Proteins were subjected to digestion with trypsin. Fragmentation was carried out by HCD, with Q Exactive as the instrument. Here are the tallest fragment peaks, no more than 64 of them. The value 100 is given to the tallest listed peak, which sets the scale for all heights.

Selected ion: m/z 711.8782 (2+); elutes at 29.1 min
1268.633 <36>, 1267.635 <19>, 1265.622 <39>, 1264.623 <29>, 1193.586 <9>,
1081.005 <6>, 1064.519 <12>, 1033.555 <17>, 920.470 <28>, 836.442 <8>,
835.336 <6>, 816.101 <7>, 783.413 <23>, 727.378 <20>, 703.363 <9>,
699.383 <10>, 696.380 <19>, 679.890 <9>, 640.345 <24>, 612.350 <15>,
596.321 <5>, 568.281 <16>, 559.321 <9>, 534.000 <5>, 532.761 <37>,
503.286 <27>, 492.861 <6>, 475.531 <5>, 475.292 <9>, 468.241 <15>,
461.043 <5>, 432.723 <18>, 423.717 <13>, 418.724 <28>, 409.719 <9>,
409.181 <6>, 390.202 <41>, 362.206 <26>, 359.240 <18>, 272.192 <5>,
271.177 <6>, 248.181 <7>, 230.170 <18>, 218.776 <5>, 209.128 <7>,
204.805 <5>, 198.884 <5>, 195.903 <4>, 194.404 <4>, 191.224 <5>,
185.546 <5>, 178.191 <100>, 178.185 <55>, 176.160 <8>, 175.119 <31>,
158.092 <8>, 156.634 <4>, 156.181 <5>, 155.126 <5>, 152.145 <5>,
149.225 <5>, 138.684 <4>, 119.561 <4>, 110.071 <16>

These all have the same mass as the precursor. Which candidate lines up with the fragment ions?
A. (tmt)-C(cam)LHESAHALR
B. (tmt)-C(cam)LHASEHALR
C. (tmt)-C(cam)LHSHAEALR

Candidate C, (tmt)-C(cam)LHSHAEALR. Totals of matched b and y ions: 11 for A, 11 for B and 16 for C.

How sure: secure
Explained peaks:
  390.202 b1
  532.761 b7(2+)
  175.119 y1
  920.470 y8
  503.286 b2
  362.206 a1
  640.345 b3
  783.413 y7
  727.378 b4
  696.380 y6
  359.240 y3
  230.170 intact tag
  432.723 b5(2+)
  1033.555 y9
  110.071 imm. H
  568.281 b8(2+)
  468.241 b6(2+)
  612.350 a3
  423.717 b5-H2O(2+)
  1064.519 b7
  699.383 a4
  559.321 y5
  475.292 a2
  703.363 precursor-NH3(2+)
  158.092 y1-NH3
  409.181 internal HAEA
  271.177 y2-NH3